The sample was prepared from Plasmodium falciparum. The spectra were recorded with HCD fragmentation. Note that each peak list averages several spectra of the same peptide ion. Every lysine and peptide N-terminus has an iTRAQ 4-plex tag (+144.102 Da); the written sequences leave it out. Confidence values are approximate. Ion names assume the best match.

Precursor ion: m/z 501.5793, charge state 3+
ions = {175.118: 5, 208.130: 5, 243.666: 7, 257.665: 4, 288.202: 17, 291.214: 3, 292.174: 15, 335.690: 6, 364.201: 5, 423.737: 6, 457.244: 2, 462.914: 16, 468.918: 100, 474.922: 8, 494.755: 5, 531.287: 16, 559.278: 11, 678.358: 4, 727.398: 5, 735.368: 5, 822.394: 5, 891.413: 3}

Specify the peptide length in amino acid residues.
Peptide length = 11 residues.

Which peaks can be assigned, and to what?
175.118 is y1, 208.130 is b2²⁺, 257.665 is b3²⁺, 288.202 is y2, 292.174 is b4-H3PO4²⁺, 335.690 is b5-H3PO4²⁺, 364.201 is b6-H3PO4²⁺, 468.918 is p-H3PO4³⁺, 494.755 is b8-H3PO4²⁺, 531.287 is y4, 559.278 is b9-H3PO4²⁺, 678.358 is y5, 727.398 is b6-H3PO4, 735.368 is y6, 822.394 is y7, 891.413 is y8-H3PO4

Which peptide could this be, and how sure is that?
1) RNVS[Phospho]SGFNEIR: probable

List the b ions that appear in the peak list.
b2 and b3.

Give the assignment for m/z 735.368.
m/z 735.368 is labelled y6, which refers to the last 6 residues (GFNEIR), charge 1+.